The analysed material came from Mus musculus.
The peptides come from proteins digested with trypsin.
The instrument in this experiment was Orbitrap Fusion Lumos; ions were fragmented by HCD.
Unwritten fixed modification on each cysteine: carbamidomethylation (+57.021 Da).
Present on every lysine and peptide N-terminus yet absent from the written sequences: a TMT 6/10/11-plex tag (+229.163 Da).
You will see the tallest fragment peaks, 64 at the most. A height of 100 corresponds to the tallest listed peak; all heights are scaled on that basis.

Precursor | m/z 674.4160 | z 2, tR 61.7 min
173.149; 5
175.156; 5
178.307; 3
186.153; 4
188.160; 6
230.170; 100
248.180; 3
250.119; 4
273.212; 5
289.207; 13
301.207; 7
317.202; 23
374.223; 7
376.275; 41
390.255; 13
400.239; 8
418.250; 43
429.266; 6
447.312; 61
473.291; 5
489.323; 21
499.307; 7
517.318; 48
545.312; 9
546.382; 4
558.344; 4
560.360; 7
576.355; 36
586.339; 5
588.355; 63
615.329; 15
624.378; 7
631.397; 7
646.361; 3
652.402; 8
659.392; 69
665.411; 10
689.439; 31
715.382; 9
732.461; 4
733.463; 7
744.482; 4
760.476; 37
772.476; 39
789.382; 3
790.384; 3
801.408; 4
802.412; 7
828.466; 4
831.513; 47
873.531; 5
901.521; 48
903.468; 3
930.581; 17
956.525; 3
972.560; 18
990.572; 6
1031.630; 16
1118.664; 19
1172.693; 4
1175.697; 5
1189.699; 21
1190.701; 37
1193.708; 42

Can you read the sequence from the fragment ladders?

Precursor m/z = 674.4160, charge = 2+, neutral mass = 1346.817 Da.

From a start of water plus a proton (19.018), the y ions read from the C-terminal end:
y1 376.275: +357.257 = K(+229.16)
y2 447.312: +71.037 = A
y3 576.355: +129.043 = E
y4 689.439: +113.084 = L/I
y5 760.476: +71.037 = A
y6 831.513: +71.037 = A
y7 930.581: +99.068 = V
y8 1031.630: +101.049 = T
Remainder from the last y ion to MH+: 316.19 = S with the terminal +229.16

b-ion ladder, read starting at the N-terminus, from a single proton (1.007):
b1 317.202: +316.195 = S with the terminal +229.16
b2 418.250: +101.048 = T
b3 517.318: +99.068 = V
b4 588.355: +71.037 = A
b5 659.392: +71.037 = A
b6 772.476: +113.084 = L/I
b7 901.521: +129.045 = E
b8 972.560: +71.039 = A
From the last b ion up to MH+ less water: 357.25 = K(+229.16)

Sequence matched: STVAALEAK (theoretical mass 1346.818 Da). Telling L from I takes more than these masses.

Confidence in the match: confident
Peak annotations:
230.17 tag ion
659.39 b5
588.36 b4
447.31 y2
517.32 b3
901.52 b7
831.51 y6
418.25 b2
376.28 y1
772.48 b6
760.48 y5
576.36 y3
689.44 y4
317.20 b1
489.32 a3
972.56 b8
930.58 y7
1031.63 y8
390.26 a2
289.21 a1
665.41 precursor-H2O^2
400.24 b2-H2O
631.40 a5
499.31 b3-H2O
560.36 a4
744.48 a6
558.34 y3-H2O